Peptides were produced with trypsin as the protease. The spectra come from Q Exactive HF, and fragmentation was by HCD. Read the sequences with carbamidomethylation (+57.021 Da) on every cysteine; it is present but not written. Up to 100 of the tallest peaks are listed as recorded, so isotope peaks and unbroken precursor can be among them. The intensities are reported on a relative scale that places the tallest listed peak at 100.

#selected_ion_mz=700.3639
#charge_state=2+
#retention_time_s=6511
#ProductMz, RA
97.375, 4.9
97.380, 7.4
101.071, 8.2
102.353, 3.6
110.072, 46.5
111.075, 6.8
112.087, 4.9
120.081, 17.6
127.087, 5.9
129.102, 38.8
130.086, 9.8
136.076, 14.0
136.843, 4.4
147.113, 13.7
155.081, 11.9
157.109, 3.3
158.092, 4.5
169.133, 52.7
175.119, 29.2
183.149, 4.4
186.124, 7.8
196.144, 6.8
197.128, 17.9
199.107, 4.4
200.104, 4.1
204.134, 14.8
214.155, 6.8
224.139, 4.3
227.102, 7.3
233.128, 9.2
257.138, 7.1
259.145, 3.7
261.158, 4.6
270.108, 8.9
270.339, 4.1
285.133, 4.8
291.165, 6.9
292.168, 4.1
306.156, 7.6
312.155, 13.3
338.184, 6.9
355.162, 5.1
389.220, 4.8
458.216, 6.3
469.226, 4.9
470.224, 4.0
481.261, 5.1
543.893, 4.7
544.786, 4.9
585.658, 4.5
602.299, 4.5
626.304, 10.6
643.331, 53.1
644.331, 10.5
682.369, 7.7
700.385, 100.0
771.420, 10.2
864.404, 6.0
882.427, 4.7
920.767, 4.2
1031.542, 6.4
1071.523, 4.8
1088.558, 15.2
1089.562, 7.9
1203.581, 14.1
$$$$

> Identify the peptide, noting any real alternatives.
PVDGPYKPAHYR [confident, 99%]

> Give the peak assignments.
immonium H at 110.072; immonium H isotope at 111.075; immonium R-NH3 at 112.087; int(GP-CO) at 127.087; immonium Y at 136.076; int(GP) at 155.081; y1-H2O at 157.109; y1-NH3 at 158.092; a2 at 169.133; y1 at 175.119; b2 at 197.128; int(DGP) at 270.108; int(PAH) at 306.156; b3 at 312.155; y2 at 338.184; int(PYK) at 389.220; y3-NH3 at 458.216; y9^2+ at 544.786; y10^2+ at 602.299; y5-NH3 at 626.304; y5 at 643.331; y5 isotope at 644.331; y6 at 771.420; y8 at 1031.542; y9 at 1088.558; y9 isotope at 1089.562; y10 at 1203.581